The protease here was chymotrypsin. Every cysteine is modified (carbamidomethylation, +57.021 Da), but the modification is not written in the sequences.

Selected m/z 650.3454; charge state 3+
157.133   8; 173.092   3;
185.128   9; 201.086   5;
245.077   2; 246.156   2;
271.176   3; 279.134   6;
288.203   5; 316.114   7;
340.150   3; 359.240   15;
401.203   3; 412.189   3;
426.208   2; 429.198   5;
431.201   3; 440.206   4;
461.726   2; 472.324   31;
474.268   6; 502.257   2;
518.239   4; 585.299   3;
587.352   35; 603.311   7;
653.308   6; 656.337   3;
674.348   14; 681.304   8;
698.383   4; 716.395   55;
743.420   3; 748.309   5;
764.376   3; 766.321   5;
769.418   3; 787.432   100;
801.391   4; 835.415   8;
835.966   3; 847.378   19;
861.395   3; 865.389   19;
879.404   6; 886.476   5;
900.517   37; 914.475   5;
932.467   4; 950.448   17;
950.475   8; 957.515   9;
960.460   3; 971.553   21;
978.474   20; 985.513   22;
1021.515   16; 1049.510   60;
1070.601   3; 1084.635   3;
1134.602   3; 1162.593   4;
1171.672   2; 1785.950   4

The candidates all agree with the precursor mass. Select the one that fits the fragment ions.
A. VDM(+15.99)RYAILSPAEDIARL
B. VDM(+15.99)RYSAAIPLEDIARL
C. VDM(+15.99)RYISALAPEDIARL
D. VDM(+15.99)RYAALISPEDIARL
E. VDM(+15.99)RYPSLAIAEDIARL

E; VDM(+15.99)RYPSLAIAEDIARL.

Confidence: high, 99%
Fragment matches: 787.432: y7 | 1049.510: b9 | 716.395: y6 | 900.517: y8 | 587.352: y5 | 472.324: y4 | 985.513: b9-64 | 971.553: y9 | 978.474: b8 | 847.378: b7-18 | 865.389: b7 | 1021.515: a9 | 359.240: y3 | 185.128: internal-LA | 950.475: a8 | 681.304: b5 | 157.133: internal-LA-28 | 316.114: internal-AED | 653.308: a5 | 914.475: b8-64 | 201.086: internal-AE | 429.198: internal-IAED | 288.203: y2 | 698.383: y6-18 | 518.239: b4 | 1162.593: b10 | 801.391: b7-64 | 1785.950: y16-64 | 271.176: y2-17 | 769.418: y7-18 | 1084.635: y10 | 960.460: b8-18 | 173.092: internal-AE-28 | 1134.602: a10 | 245.077: internal-ED | 1171.672: y11